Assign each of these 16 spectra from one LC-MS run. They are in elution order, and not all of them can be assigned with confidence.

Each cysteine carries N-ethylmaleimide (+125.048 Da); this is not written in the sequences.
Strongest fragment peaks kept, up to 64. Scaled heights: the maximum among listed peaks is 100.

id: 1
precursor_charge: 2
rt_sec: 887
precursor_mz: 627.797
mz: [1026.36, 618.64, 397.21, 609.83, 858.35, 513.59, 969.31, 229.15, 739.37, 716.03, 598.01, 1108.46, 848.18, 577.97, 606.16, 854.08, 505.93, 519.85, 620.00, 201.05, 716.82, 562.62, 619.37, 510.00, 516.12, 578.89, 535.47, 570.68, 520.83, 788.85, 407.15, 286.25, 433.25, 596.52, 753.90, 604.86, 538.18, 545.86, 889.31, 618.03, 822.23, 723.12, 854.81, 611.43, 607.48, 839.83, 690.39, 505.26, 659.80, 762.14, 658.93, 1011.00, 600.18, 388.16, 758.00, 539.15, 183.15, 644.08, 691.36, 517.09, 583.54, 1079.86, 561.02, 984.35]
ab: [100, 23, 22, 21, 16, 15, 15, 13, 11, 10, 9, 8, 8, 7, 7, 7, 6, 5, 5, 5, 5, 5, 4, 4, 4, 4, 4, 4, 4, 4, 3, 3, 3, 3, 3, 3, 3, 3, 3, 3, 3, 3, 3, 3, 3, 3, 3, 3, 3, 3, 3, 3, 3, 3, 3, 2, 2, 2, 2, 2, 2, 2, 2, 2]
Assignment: VEGN[+0.9840]DQTISYK (confidence 0.99)
Ion assignments:
201.05  a2
229.15  b2
286.25  b3
397.21  y3
513.59  y9^2+
516.12  b5
611.43  y5
618.64  p-H2O^2+
644.08  b6
739.37  y6
858.35  b8
969.31  y8
1026.36  y9
1108.46  b10

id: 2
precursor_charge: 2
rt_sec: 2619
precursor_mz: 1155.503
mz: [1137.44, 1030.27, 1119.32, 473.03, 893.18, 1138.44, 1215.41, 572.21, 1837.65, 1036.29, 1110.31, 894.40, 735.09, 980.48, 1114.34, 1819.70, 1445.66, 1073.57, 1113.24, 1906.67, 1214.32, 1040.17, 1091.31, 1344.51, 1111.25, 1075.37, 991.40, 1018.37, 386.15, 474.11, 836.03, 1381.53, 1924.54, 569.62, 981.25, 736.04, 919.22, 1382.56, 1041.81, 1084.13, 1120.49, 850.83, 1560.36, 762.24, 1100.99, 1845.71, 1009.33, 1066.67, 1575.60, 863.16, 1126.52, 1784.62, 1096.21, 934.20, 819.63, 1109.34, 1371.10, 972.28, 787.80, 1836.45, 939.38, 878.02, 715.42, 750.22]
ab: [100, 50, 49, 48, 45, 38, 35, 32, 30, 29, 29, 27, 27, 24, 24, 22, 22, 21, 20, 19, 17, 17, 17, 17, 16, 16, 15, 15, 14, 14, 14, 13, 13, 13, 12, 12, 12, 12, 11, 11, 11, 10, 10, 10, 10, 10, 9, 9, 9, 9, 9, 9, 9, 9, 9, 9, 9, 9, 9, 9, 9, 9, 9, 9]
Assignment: YSVN[+0.9840]GNNDTETGYGTYVSPNR picked at isotope +1 (confidence 0.35); or YSVNGNN[+0.9840]DTETGYGTYVSPNR picked at isotope +1 (confidence 0.25); or YSVNGN[+0.9840]NDTETGYGTYVSPNR picked at isotope +1 (confidence 0.10)
Ion assignments (first sequence):
386.15  y3
473.03  y4
474.11  y4 isotope
572.21  y5
735.09  y6
736.04  y6 isotope
750.22  b7
836.03  y7
893.18  y8
980.48  y18^2+
1030.27  y19^2+
1073.57  y20^2+
1096.21  y10-NH3
1113.24  y10
1214.32  y11
1836.45  b17
1906.67  b18-NH3

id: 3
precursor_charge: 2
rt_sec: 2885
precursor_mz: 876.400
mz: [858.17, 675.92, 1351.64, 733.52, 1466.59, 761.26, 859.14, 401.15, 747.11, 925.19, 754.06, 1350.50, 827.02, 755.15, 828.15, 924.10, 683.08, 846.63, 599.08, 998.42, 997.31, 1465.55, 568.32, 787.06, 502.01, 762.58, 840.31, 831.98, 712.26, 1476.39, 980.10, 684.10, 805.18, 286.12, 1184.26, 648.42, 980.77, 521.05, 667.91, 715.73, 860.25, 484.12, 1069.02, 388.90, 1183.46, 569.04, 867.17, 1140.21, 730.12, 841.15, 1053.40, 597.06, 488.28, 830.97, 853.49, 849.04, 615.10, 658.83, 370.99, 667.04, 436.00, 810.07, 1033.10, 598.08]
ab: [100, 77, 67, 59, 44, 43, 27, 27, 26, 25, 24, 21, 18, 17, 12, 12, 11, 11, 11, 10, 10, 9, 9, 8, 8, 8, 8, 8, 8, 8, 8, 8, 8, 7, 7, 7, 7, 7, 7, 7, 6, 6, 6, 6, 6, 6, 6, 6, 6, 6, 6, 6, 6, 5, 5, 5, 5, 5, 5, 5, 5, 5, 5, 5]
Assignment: VWDPNSQGIADYEEK picked at isotope +1 (confidence 0.60); or VWDPNSQ[+0.9840]GIADYEEK (confidence 0.35)
Ion assignments (first sequence):
286.12  b2
401.15  b3
568.32  y4
675.92  y12^2+
683.08  y5
733.52  y13^2+
754.06  y6
810.07  b7-NH3
827.02  b7
924.10  y8
997.31  b9
1183.46  b11
1350.50  y12
1465.55  y13

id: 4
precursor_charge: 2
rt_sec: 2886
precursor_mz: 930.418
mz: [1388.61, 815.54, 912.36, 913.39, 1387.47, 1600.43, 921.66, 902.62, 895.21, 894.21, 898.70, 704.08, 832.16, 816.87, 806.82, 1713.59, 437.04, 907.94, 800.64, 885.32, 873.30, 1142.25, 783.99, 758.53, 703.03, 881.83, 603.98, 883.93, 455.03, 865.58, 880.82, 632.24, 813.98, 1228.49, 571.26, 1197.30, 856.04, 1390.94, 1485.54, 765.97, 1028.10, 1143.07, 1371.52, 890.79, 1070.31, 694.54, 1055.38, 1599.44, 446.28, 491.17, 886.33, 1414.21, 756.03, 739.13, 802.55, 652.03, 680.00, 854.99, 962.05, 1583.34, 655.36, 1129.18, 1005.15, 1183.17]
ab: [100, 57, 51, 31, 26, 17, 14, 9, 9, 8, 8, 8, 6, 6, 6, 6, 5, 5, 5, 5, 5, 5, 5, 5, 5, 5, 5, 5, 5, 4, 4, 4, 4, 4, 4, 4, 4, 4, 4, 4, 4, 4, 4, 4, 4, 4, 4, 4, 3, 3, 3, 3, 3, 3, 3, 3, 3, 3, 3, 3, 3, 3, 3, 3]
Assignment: NDN[+0.9840]KPCTEEAWADLK (confidence 0.35); or NDNKPCTEEAWADLK picked at isotope +1 (confidence 0.30); or N[+0.9840]DNKPCTEEAWADLK (confidence 0.20)
Ion assignments (first sequence):
455.03  b4-H2O
632.24  y5
815.54  y13^2+
832.16  y7
873.30  y14^2+
1028.10  b8
1387.47  y11
1485.54  b12
1583.34  b13-NH3
1600.43  b13
1713.59  b14

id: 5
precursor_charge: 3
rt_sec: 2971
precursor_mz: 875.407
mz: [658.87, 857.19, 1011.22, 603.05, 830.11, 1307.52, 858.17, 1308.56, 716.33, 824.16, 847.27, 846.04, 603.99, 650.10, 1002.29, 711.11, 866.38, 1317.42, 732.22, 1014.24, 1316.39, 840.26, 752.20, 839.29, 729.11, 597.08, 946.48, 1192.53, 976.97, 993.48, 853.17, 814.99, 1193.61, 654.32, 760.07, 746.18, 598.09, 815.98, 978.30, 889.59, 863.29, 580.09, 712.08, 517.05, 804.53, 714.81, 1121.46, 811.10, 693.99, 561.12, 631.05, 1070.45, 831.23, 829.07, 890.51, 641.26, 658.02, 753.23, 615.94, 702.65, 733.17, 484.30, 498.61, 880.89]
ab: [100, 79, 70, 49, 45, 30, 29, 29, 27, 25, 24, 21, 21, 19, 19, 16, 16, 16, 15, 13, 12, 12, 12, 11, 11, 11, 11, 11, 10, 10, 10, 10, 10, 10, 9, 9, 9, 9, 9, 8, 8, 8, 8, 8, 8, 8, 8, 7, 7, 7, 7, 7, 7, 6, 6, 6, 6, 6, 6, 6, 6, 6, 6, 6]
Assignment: EIQILGHTTQADPNQMNEPESDR picked at isotope +1 (confidence 0.99)
Ion assignments:
561.12  b10^2+
597.08  b5 or b11^2+
603.05  y5
603.99  y5 isotope
654.32  b6 or b12^2+
658.87  y11^2+
702.65  b13^2+
716.33  y12^2+
732.22  y6
733.17  y6 isotope
760.07  b14^2+
857.19  y15-H2O^2+
866.38  y15^2+
889.59  b16^2+
946.48  b17^2+
993.48  b9
1011.22  b18^2+
1014.24  y18^2+
1070.45  y19^2+
1121.46  b10
1192.53  b11
1193.61  b11 isotope
1307.52  b12
1308.56  b12 isotope
1316.39  y11

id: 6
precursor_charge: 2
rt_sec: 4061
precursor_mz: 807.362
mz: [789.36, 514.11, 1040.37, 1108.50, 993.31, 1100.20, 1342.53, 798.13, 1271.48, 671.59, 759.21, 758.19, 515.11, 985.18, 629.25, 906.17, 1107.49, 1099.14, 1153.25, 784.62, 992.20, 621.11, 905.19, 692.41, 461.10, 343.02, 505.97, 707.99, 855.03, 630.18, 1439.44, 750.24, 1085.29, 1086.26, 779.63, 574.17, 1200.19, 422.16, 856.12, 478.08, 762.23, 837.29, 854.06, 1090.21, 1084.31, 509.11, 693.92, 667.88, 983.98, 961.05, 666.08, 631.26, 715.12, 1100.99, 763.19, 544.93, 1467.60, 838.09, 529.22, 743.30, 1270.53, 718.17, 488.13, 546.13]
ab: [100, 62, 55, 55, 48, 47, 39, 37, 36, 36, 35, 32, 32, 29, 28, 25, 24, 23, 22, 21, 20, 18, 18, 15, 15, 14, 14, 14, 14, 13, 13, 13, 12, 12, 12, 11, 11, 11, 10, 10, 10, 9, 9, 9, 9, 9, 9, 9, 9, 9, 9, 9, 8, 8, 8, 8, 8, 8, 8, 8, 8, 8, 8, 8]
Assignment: DGVAYDSFEDPELR picked at isotope +1 (confidence 0.99)
Ion assignments:
343.02  b4
478.08  a5
488.13  b5-H2O
505.97  b5
514.11  y4
621.11  b6
629.25  y5
630.18  y5 isotope
671.59  y11^2+
707.99  b7
758.19  y6
798.13  p-H2O^2+
837.29  b8-H2O
855.03  b8
905.19  y7
992.20  y8
1090.21  y9-NH3
1099.14  b10
1107.49  y9
1270.53  y10

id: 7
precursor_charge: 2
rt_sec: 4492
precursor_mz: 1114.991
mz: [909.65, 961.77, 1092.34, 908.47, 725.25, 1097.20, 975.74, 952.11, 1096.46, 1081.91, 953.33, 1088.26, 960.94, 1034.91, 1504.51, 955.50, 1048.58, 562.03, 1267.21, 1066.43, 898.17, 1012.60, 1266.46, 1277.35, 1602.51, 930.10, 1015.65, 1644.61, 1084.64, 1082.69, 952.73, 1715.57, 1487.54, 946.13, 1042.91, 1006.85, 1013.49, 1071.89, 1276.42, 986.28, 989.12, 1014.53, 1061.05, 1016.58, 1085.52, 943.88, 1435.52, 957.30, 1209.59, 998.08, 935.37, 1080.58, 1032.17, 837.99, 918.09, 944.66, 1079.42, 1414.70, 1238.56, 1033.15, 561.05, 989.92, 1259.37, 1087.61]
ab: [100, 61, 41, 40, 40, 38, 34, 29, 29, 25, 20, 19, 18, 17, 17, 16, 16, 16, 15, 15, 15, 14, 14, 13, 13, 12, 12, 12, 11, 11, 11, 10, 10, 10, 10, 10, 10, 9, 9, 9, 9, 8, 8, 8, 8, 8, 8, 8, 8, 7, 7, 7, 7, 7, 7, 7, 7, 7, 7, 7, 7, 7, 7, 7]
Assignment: DANANVDDFSNIN[+0.9840]IYNGDEK (confidence 0.65)
Ion assignments:
562.03  y5
725.25  y6
935.37  y8-H2O
953.33  y8
1032.17  b10-NH3
1066.43  y9
1259.37  b12-NH3
1276.42  b12
1414.70  y12
1487.54  b14-NH3
1504.51  b14
1644.61  y14

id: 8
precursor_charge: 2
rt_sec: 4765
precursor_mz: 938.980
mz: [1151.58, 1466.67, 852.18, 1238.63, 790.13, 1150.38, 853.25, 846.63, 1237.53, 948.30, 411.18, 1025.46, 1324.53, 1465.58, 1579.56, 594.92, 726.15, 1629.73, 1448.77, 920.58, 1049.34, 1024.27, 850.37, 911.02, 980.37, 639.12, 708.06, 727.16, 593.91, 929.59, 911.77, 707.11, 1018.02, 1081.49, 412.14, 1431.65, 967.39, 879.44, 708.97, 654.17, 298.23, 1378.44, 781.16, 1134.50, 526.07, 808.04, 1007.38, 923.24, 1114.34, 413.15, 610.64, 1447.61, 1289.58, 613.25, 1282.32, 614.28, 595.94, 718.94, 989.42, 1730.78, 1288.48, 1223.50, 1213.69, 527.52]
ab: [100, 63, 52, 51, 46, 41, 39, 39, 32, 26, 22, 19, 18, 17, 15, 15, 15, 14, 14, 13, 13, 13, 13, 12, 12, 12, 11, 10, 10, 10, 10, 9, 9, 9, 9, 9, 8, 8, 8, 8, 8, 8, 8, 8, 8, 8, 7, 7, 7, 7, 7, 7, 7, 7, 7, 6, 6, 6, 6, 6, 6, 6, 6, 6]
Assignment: ALILCSPSN[+0.9840]PTGSVYTK (confidence 0.85); or ALILCSPSNPTGSVYTK picked at isotope +1 (confidence 0.05)
Ion assignments (first sequence):
298.23  b3
411.18  y3 or b4
639.12  b5
654.17  y6
726.15  b6
790.13  y14^2+
846.63  y15^2+
852.18  y8
967.39  y9
1007.38  b9-H2O
1025.46  b9
1134.50  y11-NH3
1151.58  y11
1223.50  b11
1238.63  y12
1448.77  b14-H2O or y13-H2O
1466.67  y13 or b14
1579.56  y14
1629.73  b15
1730.78  b16

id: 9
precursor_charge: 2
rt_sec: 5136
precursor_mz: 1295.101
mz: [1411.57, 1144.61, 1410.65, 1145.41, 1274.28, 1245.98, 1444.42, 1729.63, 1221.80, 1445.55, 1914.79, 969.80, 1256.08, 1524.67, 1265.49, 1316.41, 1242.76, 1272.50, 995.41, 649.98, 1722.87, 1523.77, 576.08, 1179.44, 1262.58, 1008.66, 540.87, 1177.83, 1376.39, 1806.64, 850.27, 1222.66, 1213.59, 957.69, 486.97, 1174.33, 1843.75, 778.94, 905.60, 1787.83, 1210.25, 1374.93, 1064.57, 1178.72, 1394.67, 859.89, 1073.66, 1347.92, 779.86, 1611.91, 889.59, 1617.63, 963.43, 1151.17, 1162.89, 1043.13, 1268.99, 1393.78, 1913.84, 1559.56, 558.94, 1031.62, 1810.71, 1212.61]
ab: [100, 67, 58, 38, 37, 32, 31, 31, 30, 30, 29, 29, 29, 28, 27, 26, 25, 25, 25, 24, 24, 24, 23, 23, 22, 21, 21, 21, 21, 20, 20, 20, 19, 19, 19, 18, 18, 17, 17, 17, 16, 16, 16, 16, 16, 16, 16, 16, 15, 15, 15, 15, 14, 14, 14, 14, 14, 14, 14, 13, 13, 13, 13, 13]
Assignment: CEEYEASQIHEN[+0.9840]GLNAVLNTTK (confidence 0.55); or CEEYEASQIHENGLNAVLNTTK picked at isotope +1 (confidence 0.15); or CEEYEASQIHENGLN[+0.9840]AVLNTTK (confidence 0.10); or CEEYEASQ[+0.9840]IHENGLNAVLNTTK (confidence 0.10)
Ion assignments (first sequence):
486.97  b3
576.08  y5
649.98  b4
778.94  b5
850.27  b6
1221.80  b21^2+
1274.28  y12
1411.57  y13
1444.42  b11
1445.55  b11 isotope
1524.67  y14
1559.56  b12
1729.63  b14
1810.71  y17
1843.75  b15
1914.79  b16

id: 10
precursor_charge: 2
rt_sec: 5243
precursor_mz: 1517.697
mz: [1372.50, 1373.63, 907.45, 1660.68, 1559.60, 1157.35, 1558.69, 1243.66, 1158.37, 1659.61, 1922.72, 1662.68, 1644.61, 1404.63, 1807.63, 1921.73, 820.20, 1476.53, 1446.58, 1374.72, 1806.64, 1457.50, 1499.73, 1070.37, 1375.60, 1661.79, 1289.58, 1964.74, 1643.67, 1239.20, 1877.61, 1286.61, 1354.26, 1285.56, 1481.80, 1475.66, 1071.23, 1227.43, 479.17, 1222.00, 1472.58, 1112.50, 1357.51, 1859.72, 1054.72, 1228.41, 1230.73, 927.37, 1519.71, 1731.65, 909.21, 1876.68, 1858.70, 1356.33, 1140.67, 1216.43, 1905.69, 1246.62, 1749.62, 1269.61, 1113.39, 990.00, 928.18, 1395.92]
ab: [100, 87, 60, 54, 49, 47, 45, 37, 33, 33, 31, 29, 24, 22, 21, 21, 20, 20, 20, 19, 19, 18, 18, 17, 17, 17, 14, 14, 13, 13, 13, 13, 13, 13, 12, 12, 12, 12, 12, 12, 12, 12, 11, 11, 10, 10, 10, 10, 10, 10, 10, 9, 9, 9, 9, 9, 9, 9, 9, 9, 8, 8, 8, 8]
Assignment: IITEVQQDGQDFTWSQSYSGGNIMSNK picked at isotope +1 (confidence 0.50); or IITEVQQDGQDFTWSQ[+0.9840]SYSGGNIMSNK (confidence 0.45)
Ion assignments (first sequence):
479.17  y4
820.20  y8
907.45  y9
909.21  b8-H2O
927.37  b8
1070.37  y10
1071.23  y10 isotope
1112.50  b10
1113.39  b10 isotope
1157.35  y11
1158.37  y11 isotope
1227.43  b11
1228.41  b11 isotope
1285.56  y12
1286.61  y12 isotope
1357.51  b12-NH3
1372.50  y13
1373.63  y13 isotope
1457.50  b13-H2O
1475.66  b13
1558.69  y14
1559.60  y14 isotope
1643.67  b14-H2O
1644.61  b14-NH3
1659.61  y15
1731.65  b15-NH3
1806.64  y16
1807.63  y16 isotope
1858.70  b16-H2O
1876.68  b16
1877.61  b16 isotope
1921.73  y17

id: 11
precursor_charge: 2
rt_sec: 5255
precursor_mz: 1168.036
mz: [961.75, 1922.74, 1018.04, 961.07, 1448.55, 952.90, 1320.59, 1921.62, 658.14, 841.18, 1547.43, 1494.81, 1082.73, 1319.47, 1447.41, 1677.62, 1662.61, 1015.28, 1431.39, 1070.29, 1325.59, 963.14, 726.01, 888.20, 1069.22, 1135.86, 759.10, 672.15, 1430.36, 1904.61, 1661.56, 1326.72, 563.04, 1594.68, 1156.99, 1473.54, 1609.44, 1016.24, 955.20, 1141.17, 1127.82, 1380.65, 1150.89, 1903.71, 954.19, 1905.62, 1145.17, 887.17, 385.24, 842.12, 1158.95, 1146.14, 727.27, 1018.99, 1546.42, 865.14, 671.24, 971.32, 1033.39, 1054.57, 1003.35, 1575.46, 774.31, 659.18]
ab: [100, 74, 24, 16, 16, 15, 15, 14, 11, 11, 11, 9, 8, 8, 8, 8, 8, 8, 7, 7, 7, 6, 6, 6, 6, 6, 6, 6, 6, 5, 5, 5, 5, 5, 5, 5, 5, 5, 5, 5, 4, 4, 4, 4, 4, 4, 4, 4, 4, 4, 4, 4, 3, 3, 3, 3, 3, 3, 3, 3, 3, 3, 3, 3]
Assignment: VAEIPYDVQYSDIDYMN[+0.9840]GNK (confidence 0.50); or VAEIPYDVQYSDIDYMNGNK picked at isotope +1 (confidence 0.25); or VAEIPYDVQYSDIDYMNGN[+0.9840]K (confidence 0.10)
Ion assignments (first sequence):
385.24  a4
727.27  y6
774.31  y13^2+
952.90  y16-H2O^2+
955.20  y8
961.75  y16^2+
1015.28  b9
1016.24  b9 isotope
1070.29  y9
1082.73  y18^2+
1158.95  p-H2O^2+
1320.59  y11
1380.65  b12
1448.55  y12
1547.43  y13
1662.61  y14
1904.61  y16-H2O
1922.74  y16

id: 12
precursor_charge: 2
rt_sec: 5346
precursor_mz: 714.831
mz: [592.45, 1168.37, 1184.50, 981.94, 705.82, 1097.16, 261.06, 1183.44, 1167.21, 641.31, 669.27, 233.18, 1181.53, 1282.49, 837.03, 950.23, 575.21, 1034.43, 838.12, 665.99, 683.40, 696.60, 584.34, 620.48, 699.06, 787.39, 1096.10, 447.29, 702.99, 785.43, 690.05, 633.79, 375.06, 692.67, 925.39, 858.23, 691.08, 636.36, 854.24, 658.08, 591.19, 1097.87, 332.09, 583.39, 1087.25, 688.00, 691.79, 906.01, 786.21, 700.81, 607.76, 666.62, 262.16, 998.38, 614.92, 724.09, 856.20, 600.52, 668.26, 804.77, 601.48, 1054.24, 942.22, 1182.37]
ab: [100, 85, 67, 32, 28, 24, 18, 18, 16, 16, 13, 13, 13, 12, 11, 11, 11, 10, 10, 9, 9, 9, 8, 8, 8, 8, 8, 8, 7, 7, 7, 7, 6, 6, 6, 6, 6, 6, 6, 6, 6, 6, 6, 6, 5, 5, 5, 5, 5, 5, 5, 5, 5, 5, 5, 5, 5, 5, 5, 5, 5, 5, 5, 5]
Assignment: FLADGSFDSLCK picked at isotope +1 (confidence 0.80)
Ion assignments:
233.18  a2
261.06  b2
332.09  b3
375.06  y2
575.21  y4
584.34  y10^2+
591.19  b6
690.05  y5
837.03  y6
1167.21  y10

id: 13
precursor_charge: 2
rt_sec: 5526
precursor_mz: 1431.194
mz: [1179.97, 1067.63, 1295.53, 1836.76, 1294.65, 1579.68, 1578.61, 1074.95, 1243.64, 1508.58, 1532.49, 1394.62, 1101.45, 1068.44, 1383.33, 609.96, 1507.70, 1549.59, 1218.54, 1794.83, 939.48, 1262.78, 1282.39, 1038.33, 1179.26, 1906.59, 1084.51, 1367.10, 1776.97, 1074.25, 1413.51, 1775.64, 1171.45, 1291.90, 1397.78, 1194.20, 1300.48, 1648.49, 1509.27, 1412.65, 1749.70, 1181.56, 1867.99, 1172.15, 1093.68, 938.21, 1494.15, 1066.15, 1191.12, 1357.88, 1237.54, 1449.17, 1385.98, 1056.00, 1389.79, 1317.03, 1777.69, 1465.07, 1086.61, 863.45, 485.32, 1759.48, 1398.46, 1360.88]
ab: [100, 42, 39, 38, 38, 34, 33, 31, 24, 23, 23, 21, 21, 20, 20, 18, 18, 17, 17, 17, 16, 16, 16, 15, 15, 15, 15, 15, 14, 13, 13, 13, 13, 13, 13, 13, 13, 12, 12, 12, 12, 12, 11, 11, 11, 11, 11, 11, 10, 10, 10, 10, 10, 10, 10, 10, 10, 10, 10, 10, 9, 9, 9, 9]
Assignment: EMNQPLPTNSGIANVNIESQIGEYN[+0.9840]K (confidence 0.35); or EMNQPLPTNSGIANVNIESQ[+0.9840]IGEYNK (confidence 0.20); or EMNQPLPTNSGIANVN[+0.9840]IESQIGEYNK (confidence 0.15); or EMNQPLPTNSGIAN[+0.9840]VNIESQIGEYNK (confidence 0.05)
Ion assignments (first sequence):
939.48  y8
1068.44  y9
1074.95  y20^2+
1084.51  a10
1179.97  y22^2+
1181.56  y10
1282.39  b12
1295.53  y11
1394.62  y12
1508.58  y13
1549.59  b15-NH3
1579.68  y14
1749.70  y16
1836.76  y17

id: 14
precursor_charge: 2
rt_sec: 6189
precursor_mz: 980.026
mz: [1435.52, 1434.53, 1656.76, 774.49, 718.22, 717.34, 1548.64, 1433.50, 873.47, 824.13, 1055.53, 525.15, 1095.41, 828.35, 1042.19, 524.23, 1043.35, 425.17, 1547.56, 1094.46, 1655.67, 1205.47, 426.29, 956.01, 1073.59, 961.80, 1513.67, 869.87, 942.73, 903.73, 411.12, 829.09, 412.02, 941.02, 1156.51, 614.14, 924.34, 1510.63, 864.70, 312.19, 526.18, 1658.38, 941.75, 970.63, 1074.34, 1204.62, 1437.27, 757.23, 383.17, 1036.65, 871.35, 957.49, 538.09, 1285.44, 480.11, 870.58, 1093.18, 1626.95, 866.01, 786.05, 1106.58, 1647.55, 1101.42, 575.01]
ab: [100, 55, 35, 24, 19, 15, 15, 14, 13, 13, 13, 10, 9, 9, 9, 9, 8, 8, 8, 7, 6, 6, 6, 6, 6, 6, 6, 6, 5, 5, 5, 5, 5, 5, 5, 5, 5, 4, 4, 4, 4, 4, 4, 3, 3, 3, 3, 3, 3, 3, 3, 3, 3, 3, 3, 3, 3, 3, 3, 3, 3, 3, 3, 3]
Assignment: VLVVLPNEGN[+0.9840]EFAELSAR picked at isotope +1 (confidence 0.35); or VLVVLPNEGNEFAELSAR picked at isotope +2 (confidence 0.15)
Ion assignments (first sequence):
312.19  b3
383.17  a4
411.12  b4
524.23  b5
575.01  y5
717.34  b7-H2O
718.22  b7-NH3 or y13^2+
774.49  y14^2+
824.13  y15^2+
873.47  y16^2+
970.63  p-H2O^2+
1036.65  b10
1094.46  y10
1205.47  y11-H2O
1434.53  y13
1547.56  y14

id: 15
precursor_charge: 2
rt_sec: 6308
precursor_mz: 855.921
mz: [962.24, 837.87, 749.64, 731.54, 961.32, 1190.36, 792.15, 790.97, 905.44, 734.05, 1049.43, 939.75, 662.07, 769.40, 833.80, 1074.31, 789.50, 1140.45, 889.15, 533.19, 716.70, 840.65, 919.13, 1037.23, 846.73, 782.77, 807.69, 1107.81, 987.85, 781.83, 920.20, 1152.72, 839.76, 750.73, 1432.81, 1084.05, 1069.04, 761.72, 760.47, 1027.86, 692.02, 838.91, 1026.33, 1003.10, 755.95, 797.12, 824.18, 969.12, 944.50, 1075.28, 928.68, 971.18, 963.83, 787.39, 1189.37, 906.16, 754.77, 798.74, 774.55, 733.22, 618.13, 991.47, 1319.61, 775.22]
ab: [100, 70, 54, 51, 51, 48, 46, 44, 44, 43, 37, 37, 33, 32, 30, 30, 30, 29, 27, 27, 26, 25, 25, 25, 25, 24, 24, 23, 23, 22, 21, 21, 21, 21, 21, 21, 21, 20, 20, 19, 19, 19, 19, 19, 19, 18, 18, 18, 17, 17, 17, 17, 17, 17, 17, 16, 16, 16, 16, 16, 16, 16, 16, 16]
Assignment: MFLEDLGLEESGLEK picked at isotope +1 (confidence 0.99)
Ion assignments:
533.19  y5
618.13  b5-H2O
662.07  y6
790.97  y7
919.13  b8
961.32  y9
1074.31  y10
1075.28  y10 isotope
1189.37  y11

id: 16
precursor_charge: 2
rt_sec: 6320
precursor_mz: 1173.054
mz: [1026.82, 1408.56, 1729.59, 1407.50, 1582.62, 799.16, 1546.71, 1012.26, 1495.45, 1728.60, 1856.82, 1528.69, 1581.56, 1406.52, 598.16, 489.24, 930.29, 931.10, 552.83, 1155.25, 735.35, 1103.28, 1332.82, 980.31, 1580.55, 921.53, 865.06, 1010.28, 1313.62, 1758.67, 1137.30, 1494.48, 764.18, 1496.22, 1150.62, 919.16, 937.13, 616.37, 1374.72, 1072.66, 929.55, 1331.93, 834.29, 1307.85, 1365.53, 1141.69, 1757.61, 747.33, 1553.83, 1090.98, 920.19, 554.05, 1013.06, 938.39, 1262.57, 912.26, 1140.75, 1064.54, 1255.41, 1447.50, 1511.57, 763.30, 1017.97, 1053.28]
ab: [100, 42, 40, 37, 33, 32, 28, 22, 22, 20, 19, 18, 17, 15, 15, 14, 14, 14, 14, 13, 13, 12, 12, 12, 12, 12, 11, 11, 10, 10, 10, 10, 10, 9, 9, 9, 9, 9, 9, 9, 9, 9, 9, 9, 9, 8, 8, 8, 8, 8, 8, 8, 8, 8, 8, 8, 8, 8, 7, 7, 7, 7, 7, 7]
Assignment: EYPLLFSSPEEADQAIN[+0.9840]EYK picked at isotope +1 (confidence 0.40); or EYPLLFSSPEEADQ[+0.9840]AINEYK picked at isotope +1 (confidence 0.15)
Ion assignments (first sequence):
598.16  b5-H2O
616.37  b5
735.35  a6
763.30  b6
865.06  y15^2+
912.26  y16-H2O^2+
919.16  b8-H2O
921.53  y16^2+
937.13  b8
1026.82  y18^2+
1407.50  y12
1494.48  y13
1581.56  y14
1728.60  y15

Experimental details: Enzymatic digestion was performed using trypsin. The mass spectrometer used was Orbitrap Fusion Lumos, with CID as the fragmentation method. MS2 resolution: low (0.5 m/z tolerance).